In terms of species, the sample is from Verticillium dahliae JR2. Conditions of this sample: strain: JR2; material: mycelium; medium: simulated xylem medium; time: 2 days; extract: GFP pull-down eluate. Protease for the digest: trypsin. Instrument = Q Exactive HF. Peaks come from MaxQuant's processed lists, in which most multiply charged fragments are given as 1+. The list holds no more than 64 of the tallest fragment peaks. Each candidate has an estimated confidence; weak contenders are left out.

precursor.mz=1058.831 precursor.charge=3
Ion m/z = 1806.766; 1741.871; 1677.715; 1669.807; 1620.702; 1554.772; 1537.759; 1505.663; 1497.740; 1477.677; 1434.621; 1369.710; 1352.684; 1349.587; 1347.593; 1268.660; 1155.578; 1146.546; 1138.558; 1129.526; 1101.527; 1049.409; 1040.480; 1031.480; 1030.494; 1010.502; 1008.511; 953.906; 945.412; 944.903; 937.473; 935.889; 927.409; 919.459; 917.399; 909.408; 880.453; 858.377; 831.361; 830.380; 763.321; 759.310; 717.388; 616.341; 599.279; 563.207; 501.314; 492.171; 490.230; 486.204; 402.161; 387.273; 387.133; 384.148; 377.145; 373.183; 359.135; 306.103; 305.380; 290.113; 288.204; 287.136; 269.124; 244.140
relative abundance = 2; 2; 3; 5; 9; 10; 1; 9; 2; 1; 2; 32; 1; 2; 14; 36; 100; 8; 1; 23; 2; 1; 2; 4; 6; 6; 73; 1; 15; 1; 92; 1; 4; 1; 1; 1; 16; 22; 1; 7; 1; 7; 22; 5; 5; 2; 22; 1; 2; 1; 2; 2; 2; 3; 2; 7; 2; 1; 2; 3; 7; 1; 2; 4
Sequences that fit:
1) SREPEC[Carbamidomethyl]VSLAW[Dioxidation]SADGQTLFAGYTDNVIR - strong
PTMs: carbamidomethylation on C6 and dioxidation on W11 | Elemental formula: C136H208N38O48S | Calculated mass: 3173.4724 Da | Share of listed intensity explained: 93% | Cleavages seen: 23 of 27 | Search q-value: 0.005 | Protein match: Uncharacterized protein (BJF96_g993, A0A2J8FT54) | Location: 281-308 | Stretches of unproven order: S1-R2, P4-E5, L9-A10, I27-R28
Assignments:
288.204,y2
387.273,y3
501.314,y4
616.341,y5
717.388,y6
880.453,y7
937.473,y8
1008.511,y9
1155.578,y10
1268.660,y11
1369.710,y12
1554.772,y14
1669.807,y15
244.140,b2
373.183,b3
599.279,b5
759.310,b6
858.377,b7
945.412,b8
1129.526,b10
1347.593,b11
1434.621,b12
1505.663,b13
1620.702,b14
1677.715,b15
953.906,b17++
919.459,y8-H2O
1138.558,y10-NH3
1352.684,y12-NH3
1537.759,y14-NH3
927.409,b8-H2O
1040.480,b9-H2O
944.903,b17-H2O++
830.380,a7
1101.527,a10
1477.677,a13
269.124,internal GQT-H2O
287.136,internal GQT
290.113,internal AW[Dioxidation]
359.135,internal AW[Dioxidation]S-H2O
377.145,internal AW[Dioxidation]S
387.133,internal PEC[Carbamidomethyl]
402.161,internal DGQT
486.204,internal PEC[Carbamidomethyl]V
490.230,internal SLAW[Dioxidation]
492.171,internal W[Dioxidation]SAD